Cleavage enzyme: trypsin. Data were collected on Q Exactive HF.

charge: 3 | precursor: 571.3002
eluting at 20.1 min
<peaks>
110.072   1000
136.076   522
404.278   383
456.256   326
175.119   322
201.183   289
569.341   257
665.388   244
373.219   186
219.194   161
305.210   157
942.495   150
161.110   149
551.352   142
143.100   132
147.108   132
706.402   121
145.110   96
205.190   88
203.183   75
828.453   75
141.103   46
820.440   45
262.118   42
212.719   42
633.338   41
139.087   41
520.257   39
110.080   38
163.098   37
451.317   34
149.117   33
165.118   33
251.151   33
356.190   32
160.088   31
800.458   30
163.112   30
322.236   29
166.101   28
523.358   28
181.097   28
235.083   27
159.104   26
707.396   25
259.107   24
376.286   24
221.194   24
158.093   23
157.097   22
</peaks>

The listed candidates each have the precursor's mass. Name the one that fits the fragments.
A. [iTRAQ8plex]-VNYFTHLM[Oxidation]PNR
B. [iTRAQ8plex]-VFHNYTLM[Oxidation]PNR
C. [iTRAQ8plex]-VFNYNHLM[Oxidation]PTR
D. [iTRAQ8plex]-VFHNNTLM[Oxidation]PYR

C, [iTRAQ8plex]-VFNYNHLM[Oxidation]PTR.

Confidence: 0.99
What each peak is: 175.12 y(1) | 373.22 y(3) | 520.26 y(4) | 633.34 y(5) | 404.28 b(1) | 551.35 b(2) | 665.39 b(3) | 828.45 b(4) | 942.50 b(5) | 158.09 y(1)-NH3 | 356.19 y(3)-NH3 | 456.26 y(4)-CH4SO | 569.34 y(5)-CH4SO | 706.40 y(6)-CH4SO | 820.44 y(7)-CH4SO | 376.29 a(1) | 523.36 a(2) | 800.46 a(4) | 251.15 int HL | 262.12 int FN | 110.07 Imm-H | 136.08 Imm-Y | 305.21 tag ion